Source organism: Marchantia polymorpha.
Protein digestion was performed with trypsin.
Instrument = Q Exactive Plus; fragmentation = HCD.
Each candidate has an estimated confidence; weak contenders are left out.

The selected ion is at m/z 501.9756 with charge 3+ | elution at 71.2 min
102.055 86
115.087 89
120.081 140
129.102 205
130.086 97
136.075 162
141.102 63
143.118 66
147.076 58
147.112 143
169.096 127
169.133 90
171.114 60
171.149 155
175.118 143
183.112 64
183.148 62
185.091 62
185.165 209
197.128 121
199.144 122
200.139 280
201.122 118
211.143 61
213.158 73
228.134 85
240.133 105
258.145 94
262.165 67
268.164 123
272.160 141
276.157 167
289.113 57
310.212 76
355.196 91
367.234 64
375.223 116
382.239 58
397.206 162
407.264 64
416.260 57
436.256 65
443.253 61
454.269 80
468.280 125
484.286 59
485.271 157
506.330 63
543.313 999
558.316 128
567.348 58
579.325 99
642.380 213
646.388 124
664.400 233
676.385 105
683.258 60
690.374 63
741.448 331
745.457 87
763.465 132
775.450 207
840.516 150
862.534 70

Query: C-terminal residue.
Lysine (K).

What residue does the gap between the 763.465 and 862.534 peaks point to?
The step is 99.069; valine (V) has residue mass 99.068 and matches it.

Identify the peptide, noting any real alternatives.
{"EKPVPIVVVPAVEK": "99%"}

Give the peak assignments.
m/z 102.055: a1
m/z 129.102: y1-H2O
m/z 130.086: y1-NH3
m/z 143.118: int AV-CO
m/z 147.112: y1
m/z 169.096: b3-H2O++
m/z 169.133: int PV-CO
m/z 171.114: int AV
m/z 171.149: int VV-CO
m/z 183.148: int PI-CO
m/z 185.165: int IV-CO
m/z 197.128: int PV
m/z 199.144: int VV
m/z 211.143: int PI
m/z 213.158: int IV
m/z 240.133: b2-H2O
m/z 258.145: b2
m/z 268.164: int VPA
m/z 272.160: y5++
m/z 276.157: y2
m/z 310.212: int VPI
m/z 355.196: b3
m/z 367.234: int VVPA
m/z 375.223: y3
m/z 382.239: b7++
m/z 397.206: int PAVE
m/z 407.264: int PVPI
m/z 416.260: y12+++
m/z 436.256: b4-H2O
m/z 454.269: b4
m/z 506.330: int PVPIV
m/z 543.313: y5
m/z 642.380: y6
m/z 646.388: b6-H2O
m/z 664.400: b6
m/z 741.448: y7
m/z 745.457: b7-H2O
m/z 763.465: b7
m/z 840.516: y8
m/z 862.534: b8